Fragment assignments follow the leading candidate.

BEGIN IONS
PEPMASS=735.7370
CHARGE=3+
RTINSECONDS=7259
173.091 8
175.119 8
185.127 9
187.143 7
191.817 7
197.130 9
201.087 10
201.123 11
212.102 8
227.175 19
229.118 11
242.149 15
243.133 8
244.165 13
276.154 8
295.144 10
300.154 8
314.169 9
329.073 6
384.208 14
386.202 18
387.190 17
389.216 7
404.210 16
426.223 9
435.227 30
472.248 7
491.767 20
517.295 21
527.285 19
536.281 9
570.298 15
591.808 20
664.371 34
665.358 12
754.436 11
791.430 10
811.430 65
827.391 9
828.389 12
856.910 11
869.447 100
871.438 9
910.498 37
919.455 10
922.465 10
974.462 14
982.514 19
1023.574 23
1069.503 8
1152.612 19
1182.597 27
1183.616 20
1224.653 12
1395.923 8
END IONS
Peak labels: 276.154 -> y2 +EK; 404.210 -> y3 +Q; 517.295 -> y4 +L; 664.371 -> y5 +F; 811.430 -> y6 +F; 910.498 -> y7 +V; 1023.574 -> y8 +L; 1152.612 -> y9 +E; 570.298 -> b5; 869.447 -> b8 +IAD; 435.227 -> b8²⁺; 982.514 -> b9 +I; 491.767 -> b9²⁺; 527.285 -> b10²⁺ +A; 1182.597 -> b11 +E; 591.808 -> b11²⁺; 386.202 -> y3-H2O; 387.190 -> y3-NH3; 665.358 -> b6-H2O; 426.223 -> b8-H2O²⁺; 173.091 -> int(AE-CO); 185.127 -> int(IA); 201.087 -> int(AE); 201.123 -> int(VE-CO); 229.118 -> int(VE); 242.149 -> int(LQ); 243.133 -> int(EI); 295.144 -> int(FF); 300.154 -> int(IAD); 314.169 -> int(EIA); 389.216 -> int(FLQ); 536.281 -> int(FFLQ)
Peptide matches:
- QRGVEIADIAELVFFLQEK [firm, 99%]
PTMs: none; Chemical formula: C101H161N25O30; Mass error: +2.3 ppm; From protein: Phosphatidylglycerophosphatase A (BATR1942_13965, A0ABM5M109); Neutral mass: 2204.189 Da; Order taken from the database: Q1-E5, I6-D8, E18-K19

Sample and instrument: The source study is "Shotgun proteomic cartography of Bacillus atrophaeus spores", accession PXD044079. The sample under study is from Bacillus atrophaeus ATCC 9372. The sample: strain: ATCC 9372; material: spores; extract: SDS-PAGE single band, trypsin digest. enzyme=trypsin. Measured on Q Exactive HF.